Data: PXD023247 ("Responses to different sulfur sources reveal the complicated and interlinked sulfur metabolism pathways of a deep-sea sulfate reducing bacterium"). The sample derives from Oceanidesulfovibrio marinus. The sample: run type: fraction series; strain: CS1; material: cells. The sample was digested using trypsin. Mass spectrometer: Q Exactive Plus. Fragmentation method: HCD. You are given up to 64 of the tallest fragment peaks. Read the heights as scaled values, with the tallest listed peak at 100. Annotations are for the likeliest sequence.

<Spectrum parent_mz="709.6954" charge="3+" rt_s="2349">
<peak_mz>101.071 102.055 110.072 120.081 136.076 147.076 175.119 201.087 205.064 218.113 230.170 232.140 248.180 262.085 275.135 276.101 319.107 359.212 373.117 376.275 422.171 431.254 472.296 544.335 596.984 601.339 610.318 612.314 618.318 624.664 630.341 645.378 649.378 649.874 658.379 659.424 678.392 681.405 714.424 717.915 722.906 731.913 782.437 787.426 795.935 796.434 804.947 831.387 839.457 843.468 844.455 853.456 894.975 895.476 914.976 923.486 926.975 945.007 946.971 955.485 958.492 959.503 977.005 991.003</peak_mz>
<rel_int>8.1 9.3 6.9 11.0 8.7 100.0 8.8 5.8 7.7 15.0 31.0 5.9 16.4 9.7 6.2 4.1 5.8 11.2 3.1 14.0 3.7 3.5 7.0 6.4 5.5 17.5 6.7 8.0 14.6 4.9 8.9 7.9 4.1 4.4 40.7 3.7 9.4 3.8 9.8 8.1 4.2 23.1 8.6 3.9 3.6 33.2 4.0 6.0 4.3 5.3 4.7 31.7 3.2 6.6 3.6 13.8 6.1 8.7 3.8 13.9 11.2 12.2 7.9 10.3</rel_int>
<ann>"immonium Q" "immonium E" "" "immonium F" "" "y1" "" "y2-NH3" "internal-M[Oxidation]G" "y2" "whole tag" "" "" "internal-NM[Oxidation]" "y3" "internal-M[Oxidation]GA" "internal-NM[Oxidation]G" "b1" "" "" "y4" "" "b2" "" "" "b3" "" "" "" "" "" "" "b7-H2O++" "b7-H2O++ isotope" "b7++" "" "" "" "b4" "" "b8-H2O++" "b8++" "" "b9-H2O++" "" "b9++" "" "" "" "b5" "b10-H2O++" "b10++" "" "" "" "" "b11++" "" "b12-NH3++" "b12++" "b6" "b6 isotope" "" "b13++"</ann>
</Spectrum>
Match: [TMT6plex]-EIELEDK[TMT6plex]FENM[Oxidation]GAQ, probability 99%
Modified residues: a TMT 6/10/11-plex tag on the N-terminus, a TMT 6/10/11-plex tag on K7 and oxidation on M11; Monoisotopic mass: 2126.0607 Da; Taxon: Oceanidesulfovibrio marinus; Observed mass: 2126.064 Da; Order not fixed by the main ion series: none